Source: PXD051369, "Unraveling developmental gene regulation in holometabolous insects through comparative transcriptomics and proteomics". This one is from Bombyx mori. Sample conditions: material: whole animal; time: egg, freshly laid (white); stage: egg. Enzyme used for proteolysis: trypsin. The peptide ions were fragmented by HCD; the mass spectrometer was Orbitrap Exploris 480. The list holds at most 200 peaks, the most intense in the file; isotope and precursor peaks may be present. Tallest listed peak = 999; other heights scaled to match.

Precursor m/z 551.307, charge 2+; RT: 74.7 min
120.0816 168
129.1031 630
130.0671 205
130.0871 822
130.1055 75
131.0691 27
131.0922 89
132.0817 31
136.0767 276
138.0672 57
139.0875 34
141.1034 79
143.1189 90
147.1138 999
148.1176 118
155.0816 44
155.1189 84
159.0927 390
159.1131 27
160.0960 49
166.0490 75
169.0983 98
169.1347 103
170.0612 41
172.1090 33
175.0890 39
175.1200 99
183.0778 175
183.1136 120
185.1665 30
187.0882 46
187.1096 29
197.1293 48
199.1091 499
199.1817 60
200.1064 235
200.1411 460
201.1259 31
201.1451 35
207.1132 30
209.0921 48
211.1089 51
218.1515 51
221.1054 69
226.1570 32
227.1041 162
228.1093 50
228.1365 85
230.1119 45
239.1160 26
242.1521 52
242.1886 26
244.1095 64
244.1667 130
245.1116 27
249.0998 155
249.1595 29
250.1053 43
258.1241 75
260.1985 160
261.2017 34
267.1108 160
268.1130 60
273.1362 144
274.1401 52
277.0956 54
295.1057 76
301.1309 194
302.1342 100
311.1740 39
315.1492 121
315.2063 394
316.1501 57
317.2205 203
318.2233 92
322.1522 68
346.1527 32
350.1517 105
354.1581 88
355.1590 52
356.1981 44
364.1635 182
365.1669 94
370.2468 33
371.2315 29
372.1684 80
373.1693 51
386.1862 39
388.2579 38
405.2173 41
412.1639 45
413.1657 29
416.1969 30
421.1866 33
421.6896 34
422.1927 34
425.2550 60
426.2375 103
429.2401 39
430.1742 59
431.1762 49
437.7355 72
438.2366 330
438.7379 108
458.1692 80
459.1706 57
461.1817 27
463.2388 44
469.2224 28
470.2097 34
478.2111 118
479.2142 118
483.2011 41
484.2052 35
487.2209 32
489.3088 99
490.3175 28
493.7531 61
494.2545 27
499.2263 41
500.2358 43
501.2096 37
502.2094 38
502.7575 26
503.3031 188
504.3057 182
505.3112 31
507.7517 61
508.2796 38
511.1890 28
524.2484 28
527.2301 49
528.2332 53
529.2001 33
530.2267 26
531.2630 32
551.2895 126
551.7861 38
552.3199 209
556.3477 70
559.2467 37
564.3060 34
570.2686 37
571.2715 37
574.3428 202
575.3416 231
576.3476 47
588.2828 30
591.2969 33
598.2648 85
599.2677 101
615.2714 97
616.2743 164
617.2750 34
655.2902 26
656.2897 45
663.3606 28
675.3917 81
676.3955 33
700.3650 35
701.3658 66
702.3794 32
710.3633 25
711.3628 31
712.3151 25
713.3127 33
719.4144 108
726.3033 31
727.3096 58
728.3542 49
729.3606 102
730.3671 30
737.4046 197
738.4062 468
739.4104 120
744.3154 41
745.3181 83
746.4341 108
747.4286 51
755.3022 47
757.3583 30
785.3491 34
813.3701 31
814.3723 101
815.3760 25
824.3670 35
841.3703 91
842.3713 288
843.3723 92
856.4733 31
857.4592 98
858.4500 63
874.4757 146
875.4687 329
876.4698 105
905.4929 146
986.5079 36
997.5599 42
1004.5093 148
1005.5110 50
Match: NLQAWTQIK (0.99)
Modifications: none
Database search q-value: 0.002
Protein match: PX domain-containing protein (A0A8R2DNT8)
Protein positions: 404-412
Taxon: Bombyx mori
Precursor neutral mass: 1100.599 Da
Residues the ladder does not order: N1-L2
Fragment matches:
147.1138,y1+
130.0871,y1-NH3+
129.1031,y1-H2O+
200.1411,a2+
159.0927,imm. W
260.1985,y2+
874.4757,y7+
148.1176,y1+ iso1
746.4341,y6+
489.3088,y4+
857.4592,y7-NH3+
131.0922,y1-NH3+ iso1
228.1365,b2+
675.3917,y5+
130.1055,y1-H2O+ iso1
437.7355,y7++
211.1089,b2-NH3+
160.0960,imm. W iso1
356.1981,b3+
429.2401,y7-NH3++
386.1862,internal-QAW
388.2579,y3+
201.1451,a2+ iso1
261.2017,y2+ iso1
370.2468,y3-H2O+
676.3955,y5+ iso1
856.4733,y7-H2O+
416.1969,internal-WTQ
371.2315,y3-NH3+
242.1886,y2-H2O+